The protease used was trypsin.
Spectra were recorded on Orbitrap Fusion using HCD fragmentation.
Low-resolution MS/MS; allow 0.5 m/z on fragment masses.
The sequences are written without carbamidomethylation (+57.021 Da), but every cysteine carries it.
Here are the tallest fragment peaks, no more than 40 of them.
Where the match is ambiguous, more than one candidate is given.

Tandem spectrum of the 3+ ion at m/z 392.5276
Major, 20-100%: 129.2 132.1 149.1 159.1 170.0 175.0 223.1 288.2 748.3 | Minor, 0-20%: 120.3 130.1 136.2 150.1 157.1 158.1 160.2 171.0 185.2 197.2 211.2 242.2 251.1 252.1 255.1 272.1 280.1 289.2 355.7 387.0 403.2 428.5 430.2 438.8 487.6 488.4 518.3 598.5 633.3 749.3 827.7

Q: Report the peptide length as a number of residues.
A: Length: 9 residues.

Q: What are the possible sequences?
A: {"WLKDDDDLR": 0.99}

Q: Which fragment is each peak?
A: 288.2 [y2]; 748.3 [y6]; 159.1 [imm(W)]; 175.0 [y1]; 749.3 [y6 isotope]; 438.8 [y7(2+)]; 403.2 [y3]; 633.3 [y5]; 518.3 [y4]; 157.1 [y1-18]

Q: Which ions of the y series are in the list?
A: y1, y2, y3, y4, y5, y6 and y7.

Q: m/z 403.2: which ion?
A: Ion y3 is the peak at m/z 403.2: the last 3 residues (DLR), charge 1+.